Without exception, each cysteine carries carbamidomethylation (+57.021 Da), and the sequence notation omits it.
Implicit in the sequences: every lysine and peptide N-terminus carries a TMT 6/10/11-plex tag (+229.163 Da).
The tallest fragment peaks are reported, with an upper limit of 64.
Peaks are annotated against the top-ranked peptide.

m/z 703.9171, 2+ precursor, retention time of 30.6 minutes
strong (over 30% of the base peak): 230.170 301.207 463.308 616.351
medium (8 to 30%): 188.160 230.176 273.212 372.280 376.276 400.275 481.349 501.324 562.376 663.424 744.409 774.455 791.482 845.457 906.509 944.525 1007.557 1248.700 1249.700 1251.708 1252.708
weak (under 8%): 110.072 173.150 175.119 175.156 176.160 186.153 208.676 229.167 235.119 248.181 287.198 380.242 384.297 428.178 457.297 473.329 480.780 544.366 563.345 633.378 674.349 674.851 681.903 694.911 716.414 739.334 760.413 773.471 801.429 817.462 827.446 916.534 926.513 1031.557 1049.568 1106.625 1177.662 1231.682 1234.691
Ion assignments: {"tag ion": 230.170, "a1": 273.212, "b1": 301.207, "a2": 372.280, "y1": 376.276, "b2": 400.275, "y2": 463.308, "a3": 473.329, "b3": 501.324, "y3-H2O": 544.366, "y3": 562.376, "b4": 616.351, "y4": 663.424, "p-H2O 2+": 694.911, "a5": 716.414, "b5": 744.409, "y5-H2O": 773.471, "y5-NH3": 774.455, "y5": 791.482, "a6": 817.462, "b6-H2O": 827.446, "b6": 845.457, "y6": 906.509, "a7": 916.534, "b7-H2O": 926.513, "b7": 944.525, "y7": 1007.557, "b8": 1031.557, "y8": 1106.625}
Best candidate: AVTDQTVSK, 99%
Modifications: only the fixed ones
Elemental formula: C55[13C]8H109N13[15N]2O20
Error: +1.0 ppm
Share of listed intensity explained: 73%
Bond coverage: 8 of 8
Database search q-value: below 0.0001
Protein match: Coilin (COIL, P38432)
Species: Homo sapiens
Measured neutral mass: 1405.820 Da
Residues the ladder does not order: none

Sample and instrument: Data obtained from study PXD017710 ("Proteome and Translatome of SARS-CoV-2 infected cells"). Species: Homo sapiens. Sample details: run type: fraction series; material: cells; fraction: 4. Cleavage enzyme: trypsin. The instrument was Q Exactive HF, and the fragmentation method was HCD.